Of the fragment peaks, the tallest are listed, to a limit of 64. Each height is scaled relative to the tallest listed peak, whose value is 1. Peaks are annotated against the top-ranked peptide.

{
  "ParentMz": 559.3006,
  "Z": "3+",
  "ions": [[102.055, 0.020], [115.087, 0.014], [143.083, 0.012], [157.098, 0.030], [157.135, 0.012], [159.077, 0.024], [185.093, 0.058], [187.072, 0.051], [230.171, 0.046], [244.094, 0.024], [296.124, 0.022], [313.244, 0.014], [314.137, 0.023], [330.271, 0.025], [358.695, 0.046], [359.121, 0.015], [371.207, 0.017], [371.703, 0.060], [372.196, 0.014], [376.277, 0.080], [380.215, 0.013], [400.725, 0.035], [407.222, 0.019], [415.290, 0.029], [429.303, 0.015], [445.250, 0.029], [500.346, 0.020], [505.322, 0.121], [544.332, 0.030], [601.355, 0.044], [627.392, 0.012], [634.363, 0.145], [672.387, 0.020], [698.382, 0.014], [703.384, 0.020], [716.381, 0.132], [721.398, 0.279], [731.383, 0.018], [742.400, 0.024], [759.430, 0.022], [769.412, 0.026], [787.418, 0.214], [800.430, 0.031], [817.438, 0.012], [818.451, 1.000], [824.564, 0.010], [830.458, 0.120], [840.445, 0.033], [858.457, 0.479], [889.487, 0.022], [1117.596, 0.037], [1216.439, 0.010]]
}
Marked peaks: y1 +K(+229.16) 376.277; y2 +E 505.322; y3 +E 634.363; y4 +S 721.398; y5 +P 818.451; y6 +A 889.487; y6^2 445.250; b2 +K(+229.16)G 415.290; b3 +E 544.332; b4 +G 601.355; b5 +D 716.381; b5^2 358.695; b6 +A 787.418; b7 +A 858.457; y4-H2O 703.384; y5-H2O^2 400.725; b6-H2O 769.412; b7-H2O 840.445; a1 330.271; a7 830.458; int AA-CO 115.087; int AA 143.083; int PS-CO 157.098; int GE-CO 159.077; int PS 185.093; int GE 187.072; int GEG 244.094; int PSE-H2O 296.124; int PSE 314.137; int GEGD 359.121; imm E 102.055; whole tag 230.171
Best hit: K(+229.16)GEGDAAPSEEK(+229.16) 0.70; (+229.16)-KGEGDAAPSEEK(+229.16) 0.25
These differ only in where the modification sits.
Protein: Neuromodulin (Gap43, P06837)
Taxon: Mus musculus

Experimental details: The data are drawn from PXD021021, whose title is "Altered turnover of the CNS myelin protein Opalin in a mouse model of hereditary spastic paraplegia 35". In terms of species, the sample is from Mus musculus. The study asks how loss of fatty acid 2-hydroxylase (FA2H), the cause of spastic paraplegia 35, changes the protein make-up of central nervous system myelin. Brain myelin from wild-type and FA2H knockout mice aged 6, 13 and 17 months was compared by TMT-labelled quantitative proteomics. Experimental condition: material: brain myelin; mixed conditions: wild type and FA2H knockout at 6, 13 and 17 months. The sample was digested using trypsin. The spectra were recorded on LTQ Orbitrap Velos. The software merged each recognised isotope cluster into one peak at charge 1.